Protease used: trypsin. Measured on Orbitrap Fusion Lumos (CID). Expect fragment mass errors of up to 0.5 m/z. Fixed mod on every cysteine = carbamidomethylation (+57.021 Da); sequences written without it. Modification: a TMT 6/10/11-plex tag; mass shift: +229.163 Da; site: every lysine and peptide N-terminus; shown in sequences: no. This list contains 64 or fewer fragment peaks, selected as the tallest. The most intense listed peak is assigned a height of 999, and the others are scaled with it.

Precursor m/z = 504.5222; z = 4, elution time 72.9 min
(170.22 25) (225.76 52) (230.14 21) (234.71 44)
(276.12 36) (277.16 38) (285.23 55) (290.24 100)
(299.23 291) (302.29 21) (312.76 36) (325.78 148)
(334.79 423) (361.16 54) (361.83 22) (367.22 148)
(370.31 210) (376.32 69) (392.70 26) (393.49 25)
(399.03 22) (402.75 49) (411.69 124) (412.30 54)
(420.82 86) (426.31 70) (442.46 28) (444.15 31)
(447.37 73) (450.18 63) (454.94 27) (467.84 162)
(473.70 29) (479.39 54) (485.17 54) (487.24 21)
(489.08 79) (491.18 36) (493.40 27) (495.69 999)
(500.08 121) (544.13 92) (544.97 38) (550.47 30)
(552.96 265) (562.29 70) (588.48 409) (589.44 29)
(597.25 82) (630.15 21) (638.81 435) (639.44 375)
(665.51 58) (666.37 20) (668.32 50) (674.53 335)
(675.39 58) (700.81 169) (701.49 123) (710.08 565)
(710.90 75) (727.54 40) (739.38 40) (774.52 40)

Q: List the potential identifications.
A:
* HTEAATAQREEWK (0.99)

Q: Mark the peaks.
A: 376.32 y1 | 562.29 y2 | 552.96 y6^2 | 588.48 y7^2 | 638.81 y8^2 | 674.53 y9^2 | 710.08 y10^2 | 774.52 y11^2 | 367.22 b1 | 597.25 b3 | 299.23 b3^2 | 668.32 b4 | 334.79 b4^2 | 739.38 b5 | 370.31 b5^2 | 420.82 b6^2 | 700.81 y10-H2O^2 | 411.69 b6-H2O^2 | 500.08 p-H2O^4

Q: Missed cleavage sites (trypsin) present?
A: 1, namely after R9.

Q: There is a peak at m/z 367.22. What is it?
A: m/z 367.22 is due to b1, that is, the first residue (H), charge 1+.